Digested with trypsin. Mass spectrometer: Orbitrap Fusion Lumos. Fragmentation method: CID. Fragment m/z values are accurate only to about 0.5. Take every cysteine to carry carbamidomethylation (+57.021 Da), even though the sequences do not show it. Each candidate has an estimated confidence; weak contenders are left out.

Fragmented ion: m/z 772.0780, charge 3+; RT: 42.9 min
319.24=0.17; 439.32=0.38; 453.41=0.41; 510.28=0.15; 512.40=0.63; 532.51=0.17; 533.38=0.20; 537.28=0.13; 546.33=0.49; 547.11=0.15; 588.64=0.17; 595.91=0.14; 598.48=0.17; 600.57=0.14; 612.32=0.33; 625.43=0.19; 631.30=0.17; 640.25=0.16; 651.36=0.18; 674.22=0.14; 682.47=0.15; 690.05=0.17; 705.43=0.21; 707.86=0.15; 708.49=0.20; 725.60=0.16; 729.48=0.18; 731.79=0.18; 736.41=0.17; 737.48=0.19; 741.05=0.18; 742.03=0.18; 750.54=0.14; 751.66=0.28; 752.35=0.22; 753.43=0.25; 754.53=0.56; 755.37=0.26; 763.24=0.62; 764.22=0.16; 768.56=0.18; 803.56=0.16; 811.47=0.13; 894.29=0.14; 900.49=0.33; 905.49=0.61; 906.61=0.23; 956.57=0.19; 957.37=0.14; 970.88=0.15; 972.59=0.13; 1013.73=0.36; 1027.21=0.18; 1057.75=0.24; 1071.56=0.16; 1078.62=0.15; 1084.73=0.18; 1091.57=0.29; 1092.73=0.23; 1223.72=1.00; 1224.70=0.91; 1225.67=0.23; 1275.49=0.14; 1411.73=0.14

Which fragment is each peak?
900.49 y8; 1013.73 y9; 1223.72 y11; 612.32 y11^2+; 705.43 y12^2+; 640.25 b5; 768.56 b6; 905.49 b7; 453.41 b7^2+; 1091.57 b8; 546.33 b8^2+; 651.36 b10^2+; 707.86 b11^2+; 736.41 b12^2+; 970.88 b16^2+; 1084.73 b18^2+; 510.28 b4-NH3; 750.54 b6-H2O; 906.61 b7 13C; 1092.73 b8 13C; 1224.70 y11 13C

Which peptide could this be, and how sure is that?
#1 IREQIQHWPLLGHMAEVEK	0.99

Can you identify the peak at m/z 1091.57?
m/z 1091.57 = b8; the first 8 residues (IREQIQHW), charge 1+.